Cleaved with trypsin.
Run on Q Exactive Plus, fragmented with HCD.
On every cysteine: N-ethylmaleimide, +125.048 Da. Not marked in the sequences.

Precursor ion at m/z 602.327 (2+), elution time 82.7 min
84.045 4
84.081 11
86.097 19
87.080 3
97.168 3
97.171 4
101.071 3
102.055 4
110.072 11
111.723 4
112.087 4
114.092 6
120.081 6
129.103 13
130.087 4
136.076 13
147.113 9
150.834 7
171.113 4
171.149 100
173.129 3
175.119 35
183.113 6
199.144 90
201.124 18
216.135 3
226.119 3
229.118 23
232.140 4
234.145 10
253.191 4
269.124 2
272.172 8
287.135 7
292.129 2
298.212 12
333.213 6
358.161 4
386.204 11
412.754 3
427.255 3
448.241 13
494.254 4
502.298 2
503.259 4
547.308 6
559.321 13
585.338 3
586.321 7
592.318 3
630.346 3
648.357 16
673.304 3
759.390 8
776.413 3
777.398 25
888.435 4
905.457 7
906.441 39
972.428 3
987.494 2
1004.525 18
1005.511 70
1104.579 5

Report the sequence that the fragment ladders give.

In neutral form, the 2+ precursor at m/z 602.327 has a mass of 1202.639 Da.

In the y series, reading runs from the C-terminus and begins at water plus a proton (19.018):
y1 147.113: +128.095 = K
y2 234.145: +87.032 = S
y3 333.213: +99.068 = V
y4 448.241: +115.028 = D
y5 547.308: +99.067 = V
y6 648.357: +101.049 = T
y7 777.398: +129.041 = perhaps E
y8 906.441: +129.043 = E
y9 1005.511: +99.070 = V
y10 1104.579: +99.068 = V
Last y -> MH+ (whole peptide): 99.07 = V

Starting from a proton (1.007), the b series reads from the N-terminus:
b2 199.144: +198.137 = perhaps V + V
b3 298.212: +99.068 = V
b4 427.255: +129.043 = E

So far the sequence reads VVVE{129.041}TVDVSK, with masses in place of the unread parts.

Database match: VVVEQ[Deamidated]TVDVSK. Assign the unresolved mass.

The gap of 129.041 is Q[Deamidated], calculated 129.043.
The peptide's calculated mass is 1202.639 Da.

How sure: confident
Peak assignments: imm. E-H2O at 84.045; imm. K-NH3 at 84.081; imm. E at 102.055; y(1)-H2O at 129.103; y(1)-NH3 at 130.087; y(1) at 147.113; a(2) at 171.149; TV-CO internal at 173.129; TV-H2O internal at 183.113; b(2) at 199.144; TV internal at 201.124; y(2)-H2O at 216.135; VE internal at 229.118; y(2) at 234.145; b(3) at 298.212; y(3) at 333.213; VEQ[Deamidated] internal at 358.161; b(4) at 427.255; y(4) at 448.241; y(9)-H2O^2 at 494.254; y(9)^2 at 503.259; y(5) at 547.308; y(6)-H2O at 630.346; y(6) at 648.357; y(7)-H2O at 759.390; y(7) at 777.398; y(8)-H2O at 888.435; y(8) at 906.441; y(9)-H2O at 987.494; y(9) at 1005.511; y(10) at 1104.579